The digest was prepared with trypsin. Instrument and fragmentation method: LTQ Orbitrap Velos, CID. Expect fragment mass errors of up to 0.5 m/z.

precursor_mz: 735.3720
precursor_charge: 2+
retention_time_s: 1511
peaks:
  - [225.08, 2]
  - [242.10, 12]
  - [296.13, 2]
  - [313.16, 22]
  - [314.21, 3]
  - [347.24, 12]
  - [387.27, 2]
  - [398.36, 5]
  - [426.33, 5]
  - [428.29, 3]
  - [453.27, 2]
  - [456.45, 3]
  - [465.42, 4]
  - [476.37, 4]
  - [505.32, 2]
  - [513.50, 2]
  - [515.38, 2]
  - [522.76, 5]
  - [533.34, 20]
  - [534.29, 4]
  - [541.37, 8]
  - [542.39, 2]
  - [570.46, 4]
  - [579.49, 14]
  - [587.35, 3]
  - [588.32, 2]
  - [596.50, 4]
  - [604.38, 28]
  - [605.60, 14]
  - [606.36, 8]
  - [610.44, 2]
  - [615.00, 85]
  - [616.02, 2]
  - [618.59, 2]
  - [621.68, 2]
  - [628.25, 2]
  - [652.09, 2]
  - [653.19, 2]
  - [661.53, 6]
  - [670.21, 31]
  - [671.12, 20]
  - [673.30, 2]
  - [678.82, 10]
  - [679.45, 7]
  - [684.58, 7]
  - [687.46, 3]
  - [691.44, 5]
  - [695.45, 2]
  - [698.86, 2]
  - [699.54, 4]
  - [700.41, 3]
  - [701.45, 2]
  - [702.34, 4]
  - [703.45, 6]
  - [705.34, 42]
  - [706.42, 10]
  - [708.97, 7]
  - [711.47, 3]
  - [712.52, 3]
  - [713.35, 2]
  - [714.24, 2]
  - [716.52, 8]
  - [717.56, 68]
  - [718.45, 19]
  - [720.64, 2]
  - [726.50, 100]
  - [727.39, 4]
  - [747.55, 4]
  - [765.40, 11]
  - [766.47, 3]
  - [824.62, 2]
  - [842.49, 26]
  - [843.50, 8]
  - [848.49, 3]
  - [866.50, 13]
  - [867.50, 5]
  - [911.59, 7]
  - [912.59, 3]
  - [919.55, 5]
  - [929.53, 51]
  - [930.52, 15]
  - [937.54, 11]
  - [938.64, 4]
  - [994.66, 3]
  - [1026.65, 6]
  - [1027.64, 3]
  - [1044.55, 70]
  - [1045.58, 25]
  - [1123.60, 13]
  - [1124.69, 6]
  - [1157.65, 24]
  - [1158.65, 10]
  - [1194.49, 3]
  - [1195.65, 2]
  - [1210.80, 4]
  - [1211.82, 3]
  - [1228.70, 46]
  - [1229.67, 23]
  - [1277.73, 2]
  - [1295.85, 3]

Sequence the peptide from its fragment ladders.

Neutral precursor mass: 1468.729 Da, from m/z 735.3720 at charge 2+.

Start at 19.018 (water plus a proton) and follow the y series from the C-terminus:
y 347.24: +328.22 = an unresolved gap
y 476.37: +129.13 = E
y 533.34: +56.97 = G
y 604.38: +71.04 = A
y 705.34: +100.96 = T
y 842.49: +137.15 = H
y 929.53: +87.04 = S
y 1044.55: +115.02 = D
y 1157.65: +113.10 = L/I
y 1228.70: +71.05 = A
Difference between MH+ and the last y ion: 241.04 = possibly K/Q + L/I

b ladder from the N-terminus, baseline proton = 1.007:
b2 242.10: +241.09 = possibly K/Q + L/I
b3 313.16: +71.06 = A
b4 426.33: +113.17 = L/I
b5 541.37: +115.04 = D
b7 765.40: +224.03 = possibly H + S
b8 866.50: +101.10 = T
b9 937.54: +71.04 = A
b10 994.66: +57.12 = G
b11 1123.60: +128.94 = E
What is left from the last b ion to MH+ less water: 328.13 = an unresolved gap

From these steps alone: [241.09 Da]ALDSHTAGE[328.22 Da]. Each L may be isoleucine.

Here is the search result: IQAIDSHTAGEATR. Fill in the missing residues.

The gap of 241.09 is IQ, calculated 241.143.
The gap of 328.22 is ATR, calculated 328.186.
Peptide mass: 1468.727 Da (calculated).

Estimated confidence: confident
Peak assignments: 347.24 is y3, 476.37 is y4, 533.34 is y5, 604.38 is y6, 705.34 is y7, 842.49 is y8, 929.53 is y9, 1044.55 is y10, 522.76 is y10 2+, 1157.65 is y11, 579.49 is y11 2+, 1228.70 is y12, 615.00 is y12 2+, 678.82 is y13 2+, 242.10 is b2, 313.16 is b3, 426.33 is b4, 541.37 is b5, 765.40 is b7, 866.50 is b8, 937.54 is b9, 994.66 is b10, 1123.60 is b11, 515.38 is y5-H2O, 587.35 is y6-NH3, 687.46 is y7-H2O, 911.59 is y9-H2O, 296.13 is b3-NH3, 610.44 is b6-H2O, 848.49 is b8-H2O, 919.55 is b9-H2O, 1277.73 is b13-H2O, 398.36 is a4, 726.50 is precursor-H2O 2+, 534.29 is y5 iso1, 542.39 is b5 iso1, 706.42 is y7 iso1, 766.47 is b7 iso1, 843.50 is y8 iso1, 867.50 is b8 iso1, 912.59 is y9-H2O iso1, 930.52 is y9 iso1, 938.64 is b9 iso1, 1045.58 is y10 iso1, 1124.69 is b11 iso1, 1158.65 is y11 iso1, 1229.67 is y12 iso1